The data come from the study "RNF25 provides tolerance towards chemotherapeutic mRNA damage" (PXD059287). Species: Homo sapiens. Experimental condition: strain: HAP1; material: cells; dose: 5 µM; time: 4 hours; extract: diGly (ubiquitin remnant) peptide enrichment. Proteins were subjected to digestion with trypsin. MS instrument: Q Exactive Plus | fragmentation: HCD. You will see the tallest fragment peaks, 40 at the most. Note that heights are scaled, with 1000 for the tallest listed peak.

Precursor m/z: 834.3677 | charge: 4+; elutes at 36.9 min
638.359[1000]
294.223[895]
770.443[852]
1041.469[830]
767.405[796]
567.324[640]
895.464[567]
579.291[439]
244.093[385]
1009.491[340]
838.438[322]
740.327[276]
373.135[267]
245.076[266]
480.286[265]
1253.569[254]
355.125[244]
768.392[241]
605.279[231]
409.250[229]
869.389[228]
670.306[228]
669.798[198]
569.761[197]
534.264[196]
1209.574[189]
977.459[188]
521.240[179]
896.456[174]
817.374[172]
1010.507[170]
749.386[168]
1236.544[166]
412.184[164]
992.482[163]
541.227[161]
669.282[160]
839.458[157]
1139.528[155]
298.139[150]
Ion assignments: {"y2 +LR[+6.0201]": 294.223, "y3 +D": 409.250, "y4 +A": 480.286, "y5 +S": 567.324, "y6 +A": 638.359, "y7 +E": 767.405, "y8 +A": 838.438, "y9 +G": 895.464, "y10 +N": 1009.491, "y12 +DE": 1253.569, "b10": 1041.469, "b10²⁺": 521.240, "b11²⁺ +P": 569.761, "b12 +A": 1209.574, "b12²⁺": 605.279, "b13²⁺ +E": 669.798, "y7-H2O": 749.386, "y10-NH3": 992.482, "y12-NH3": 1236.544, "internal-EN": 244.093, "internal-DE": 245.076, "internal-AEP": 298.139, "internal-ENE-H2O": 355.125, "internal-ENE": 373.135, "internal-PAEN": 412.184, "internal-PHVAE": 534.264, "internal-PAENE": 541.227, "internal-PAENEQ": 669.282, "b13²⁺ 13C": 670.306}
Potential peptides:
  TAM[+15.9949]STPHVAEPAENEQDEQDENGAEASADLR[+6.0201]: 90%
Modified residues: oxidation on M3 and a heavy SILAC label on R31
Formula: C126[13C]6H206N40O59S
Error: +4.4 ppm
Share of listed intensity explained: 76%
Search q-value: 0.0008
Taxon: Homo sapiens
Measured neutral mass: 3333.442 Da
Stretches of unproven order: T1-E10, N14-Q19, D20-E21, L30-R31